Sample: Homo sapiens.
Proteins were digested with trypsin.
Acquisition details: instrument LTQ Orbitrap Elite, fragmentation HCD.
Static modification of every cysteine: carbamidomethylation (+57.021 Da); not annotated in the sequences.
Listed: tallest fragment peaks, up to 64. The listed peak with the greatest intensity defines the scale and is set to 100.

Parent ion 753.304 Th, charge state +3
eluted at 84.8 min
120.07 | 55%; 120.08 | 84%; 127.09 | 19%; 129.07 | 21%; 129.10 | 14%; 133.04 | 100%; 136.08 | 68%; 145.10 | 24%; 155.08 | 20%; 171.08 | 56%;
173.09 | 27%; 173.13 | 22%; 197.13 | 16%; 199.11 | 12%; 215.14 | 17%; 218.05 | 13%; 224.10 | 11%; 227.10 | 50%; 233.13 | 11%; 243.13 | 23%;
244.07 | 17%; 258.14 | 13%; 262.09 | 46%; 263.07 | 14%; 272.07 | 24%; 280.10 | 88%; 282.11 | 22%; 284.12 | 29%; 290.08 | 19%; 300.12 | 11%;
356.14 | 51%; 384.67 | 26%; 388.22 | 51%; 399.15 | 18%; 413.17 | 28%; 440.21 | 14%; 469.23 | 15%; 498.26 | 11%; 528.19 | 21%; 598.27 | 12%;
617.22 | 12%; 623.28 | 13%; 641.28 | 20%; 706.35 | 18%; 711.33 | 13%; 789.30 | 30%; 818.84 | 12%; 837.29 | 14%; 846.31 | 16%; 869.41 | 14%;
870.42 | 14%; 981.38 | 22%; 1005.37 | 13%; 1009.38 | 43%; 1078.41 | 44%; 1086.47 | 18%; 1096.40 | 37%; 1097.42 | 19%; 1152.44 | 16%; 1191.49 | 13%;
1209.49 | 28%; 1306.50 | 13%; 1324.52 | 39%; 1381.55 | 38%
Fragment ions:
  120.07 y1
  120.08 immonium F
  133.04 immonium C(cam)
  136.08 immonium Y
  145.10 a2
  155.08 b2-H2O
  173.09 b2
  199.11 int(PE-CO)
  215.14 int(EI-CO)
  227.10 int(PE)
  243.13 int(EI)
  262.09 y2-H2O
  272.07 int(EC-H2O)
  280.10 y2
  284.12 int(GPE)
  290.08 int(EC)
  356.14 int(PEE)
  399.15 int(DGPE)
  413.17 int(GPEE)
  469.23 int(PEEI)
  598.27 int(PEEIE)
  789.30 b7
  846.31 b8
  981.38 a9
  1009.38 b9
  1078.41 b10-H2O
  1096.40 b10
  1191.49 b11-H2O
  1209.49 b11
  1306.50 b12-H2O
  1324.52 b12
  1381.55 b13
Proposed peptide: ATFGCHDGYSLDGPEEIECT (99%)
PTMs: only the fixed ones
Formula: C94H136N24O37S2
Bonds covered: 10 of 19
Protein match: Beta-2-glycoprotein 1 (APOH, P02749)
Stretches of unproven order: A1-T2, F3-D7, P14-E18